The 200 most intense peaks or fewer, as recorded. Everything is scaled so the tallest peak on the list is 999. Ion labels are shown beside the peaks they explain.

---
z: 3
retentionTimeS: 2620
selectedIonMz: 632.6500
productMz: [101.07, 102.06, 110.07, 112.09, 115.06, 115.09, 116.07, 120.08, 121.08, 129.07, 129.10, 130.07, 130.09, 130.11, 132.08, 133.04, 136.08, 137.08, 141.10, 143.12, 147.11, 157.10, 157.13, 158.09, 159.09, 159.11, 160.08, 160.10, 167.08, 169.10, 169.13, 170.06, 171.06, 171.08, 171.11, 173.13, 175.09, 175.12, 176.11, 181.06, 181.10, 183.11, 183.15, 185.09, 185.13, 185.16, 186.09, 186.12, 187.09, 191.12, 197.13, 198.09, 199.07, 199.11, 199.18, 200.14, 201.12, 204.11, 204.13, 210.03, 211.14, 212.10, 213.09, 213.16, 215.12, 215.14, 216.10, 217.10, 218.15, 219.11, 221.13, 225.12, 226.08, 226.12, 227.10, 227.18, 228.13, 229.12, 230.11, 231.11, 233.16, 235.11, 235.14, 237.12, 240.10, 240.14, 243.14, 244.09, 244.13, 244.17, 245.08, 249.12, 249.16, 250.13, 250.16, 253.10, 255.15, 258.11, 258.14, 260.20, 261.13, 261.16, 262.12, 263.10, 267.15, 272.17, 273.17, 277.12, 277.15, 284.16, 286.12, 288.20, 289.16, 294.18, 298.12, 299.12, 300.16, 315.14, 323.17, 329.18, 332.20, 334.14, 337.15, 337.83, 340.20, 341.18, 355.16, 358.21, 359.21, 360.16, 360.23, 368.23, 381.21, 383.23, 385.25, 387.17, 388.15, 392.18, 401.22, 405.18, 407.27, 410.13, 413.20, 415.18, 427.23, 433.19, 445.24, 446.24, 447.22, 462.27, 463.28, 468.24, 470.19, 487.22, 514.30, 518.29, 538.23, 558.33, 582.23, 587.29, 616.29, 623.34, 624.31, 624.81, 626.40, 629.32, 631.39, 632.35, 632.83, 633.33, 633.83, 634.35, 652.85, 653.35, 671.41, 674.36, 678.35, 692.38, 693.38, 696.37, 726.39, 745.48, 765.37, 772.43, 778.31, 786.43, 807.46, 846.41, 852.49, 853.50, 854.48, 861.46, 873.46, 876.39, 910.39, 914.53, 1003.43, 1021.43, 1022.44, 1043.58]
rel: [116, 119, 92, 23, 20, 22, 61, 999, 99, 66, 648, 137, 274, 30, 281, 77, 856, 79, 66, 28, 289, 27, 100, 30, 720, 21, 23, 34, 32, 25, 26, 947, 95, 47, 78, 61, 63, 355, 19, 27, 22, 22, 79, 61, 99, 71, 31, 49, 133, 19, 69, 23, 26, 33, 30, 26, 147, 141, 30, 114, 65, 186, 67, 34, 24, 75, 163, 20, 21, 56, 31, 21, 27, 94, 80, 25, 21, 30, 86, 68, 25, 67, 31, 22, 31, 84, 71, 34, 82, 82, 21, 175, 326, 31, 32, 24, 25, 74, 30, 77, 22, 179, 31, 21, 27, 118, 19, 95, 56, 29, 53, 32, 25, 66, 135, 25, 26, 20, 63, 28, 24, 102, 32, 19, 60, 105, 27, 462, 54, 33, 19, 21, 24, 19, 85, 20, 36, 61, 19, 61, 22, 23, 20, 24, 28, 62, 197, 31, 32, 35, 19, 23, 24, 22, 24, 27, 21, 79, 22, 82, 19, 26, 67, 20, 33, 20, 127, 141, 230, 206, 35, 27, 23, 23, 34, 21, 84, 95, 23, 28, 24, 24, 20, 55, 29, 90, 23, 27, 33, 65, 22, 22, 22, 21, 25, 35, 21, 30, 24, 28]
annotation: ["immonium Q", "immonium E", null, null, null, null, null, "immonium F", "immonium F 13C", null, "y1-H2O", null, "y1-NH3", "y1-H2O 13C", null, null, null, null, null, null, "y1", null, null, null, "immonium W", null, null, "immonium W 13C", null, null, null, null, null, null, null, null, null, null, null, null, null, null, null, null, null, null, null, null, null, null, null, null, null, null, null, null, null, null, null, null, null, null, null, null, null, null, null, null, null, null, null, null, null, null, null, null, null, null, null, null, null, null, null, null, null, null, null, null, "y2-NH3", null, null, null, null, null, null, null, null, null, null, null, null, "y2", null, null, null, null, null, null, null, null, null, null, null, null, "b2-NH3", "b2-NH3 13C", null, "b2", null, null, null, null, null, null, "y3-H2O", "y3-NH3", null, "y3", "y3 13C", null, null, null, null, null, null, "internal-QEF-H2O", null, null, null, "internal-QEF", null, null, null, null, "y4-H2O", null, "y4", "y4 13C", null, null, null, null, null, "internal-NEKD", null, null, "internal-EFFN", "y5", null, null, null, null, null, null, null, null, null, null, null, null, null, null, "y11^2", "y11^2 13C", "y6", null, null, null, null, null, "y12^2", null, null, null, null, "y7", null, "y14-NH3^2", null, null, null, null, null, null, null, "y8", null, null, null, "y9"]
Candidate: WQEFFNEKDILSPNK isolated at M+1
Match probability: 90%
Next best: nothing close
Modified residues: none
Formula: C88H127N21O26
Intensity explained: 33%
Protein match: Axonemal dynein light chain domain-containing protein 1 (AXDND1, Q5T1B0)
Protein's organism: Homo sapiens
Stretches of unproven order: W1-Q2, F5-N6

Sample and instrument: Sampled organism(s): Homo sapiens. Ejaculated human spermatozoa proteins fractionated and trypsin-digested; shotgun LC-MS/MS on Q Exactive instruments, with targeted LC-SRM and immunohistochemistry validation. The sample: material: ejaculated spermatozoa. Peptides were generated by digestion with trypsin. Fragmented using HCD.